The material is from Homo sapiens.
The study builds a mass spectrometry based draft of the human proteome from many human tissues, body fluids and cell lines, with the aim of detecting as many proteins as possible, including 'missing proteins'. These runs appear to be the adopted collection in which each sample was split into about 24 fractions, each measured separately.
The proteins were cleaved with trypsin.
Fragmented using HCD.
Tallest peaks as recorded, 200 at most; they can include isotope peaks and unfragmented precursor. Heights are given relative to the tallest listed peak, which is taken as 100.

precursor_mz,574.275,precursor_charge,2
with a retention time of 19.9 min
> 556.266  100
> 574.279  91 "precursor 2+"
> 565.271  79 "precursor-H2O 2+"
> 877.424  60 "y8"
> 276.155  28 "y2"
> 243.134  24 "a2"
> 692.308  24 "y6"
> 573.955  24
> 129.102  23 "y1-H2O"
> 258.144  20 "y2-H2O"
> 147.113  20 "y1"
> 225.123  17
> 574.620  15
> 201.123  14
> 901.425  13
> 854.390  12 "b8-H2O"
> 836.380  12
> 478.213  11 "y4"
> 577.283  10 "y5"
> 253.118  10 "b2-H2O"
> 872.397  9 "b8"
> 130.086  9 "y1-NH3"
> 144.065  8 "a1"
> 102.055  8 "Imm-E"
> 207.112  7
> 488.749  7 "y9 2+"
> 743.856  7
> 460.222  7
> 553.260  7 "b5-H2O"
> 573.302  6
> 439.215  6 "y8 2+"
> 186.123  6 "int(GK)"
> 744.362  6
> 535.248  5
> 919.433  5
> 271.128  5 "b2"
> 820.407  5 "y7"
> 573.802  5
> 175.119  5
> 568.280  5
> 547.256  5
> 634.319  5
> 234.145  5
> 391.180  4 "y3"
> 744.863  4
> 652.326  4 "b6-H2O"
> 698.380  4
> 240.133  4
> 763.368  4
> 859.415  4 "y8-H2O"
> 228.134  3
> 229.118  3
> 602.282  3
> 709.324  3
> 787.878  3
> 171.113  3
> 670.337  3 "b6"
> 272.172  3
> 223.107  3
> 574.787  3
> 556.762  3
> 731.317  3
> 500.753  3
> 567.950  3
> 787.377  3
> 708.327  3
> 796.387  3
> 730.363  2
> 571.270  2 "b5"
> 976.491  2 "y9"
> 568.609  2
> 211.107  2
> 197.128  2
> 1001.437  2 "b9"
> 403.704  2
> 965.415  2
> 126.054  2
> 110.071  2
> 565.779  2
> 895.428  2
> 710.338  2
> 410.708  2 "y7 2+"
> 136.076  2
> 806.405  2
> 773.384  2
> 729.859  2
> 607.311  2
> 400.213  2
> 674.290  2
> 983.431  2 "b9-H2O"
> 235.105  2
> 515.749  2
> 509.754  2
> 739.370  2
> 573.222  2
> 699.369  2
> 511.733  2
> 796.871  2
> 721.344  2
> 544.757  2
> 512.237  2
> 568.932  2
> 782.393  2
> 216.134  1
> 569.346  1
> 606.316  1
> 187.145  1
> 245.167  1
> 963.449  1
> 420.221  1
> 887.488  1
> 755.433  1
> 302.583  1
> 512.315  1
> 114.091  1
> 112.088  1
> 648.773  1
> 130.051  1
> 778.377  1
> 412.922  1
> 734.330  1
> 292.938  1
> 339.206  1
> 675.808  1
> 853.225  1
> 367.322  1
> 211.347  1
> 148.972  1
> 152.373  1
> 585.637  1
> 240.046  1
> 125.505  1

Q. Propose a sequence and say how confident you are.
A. [+42.0106]-EVGKDVSDEK (almost certain)

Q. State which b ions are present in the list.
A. b2, b5, b6, b8 and b9.

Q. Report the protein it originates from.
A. Citrate synthase, mitochondrial (CS, O75390), residues 318 to 327.

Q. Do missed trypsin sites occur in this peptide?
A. The number of missed sites is 1: after K4.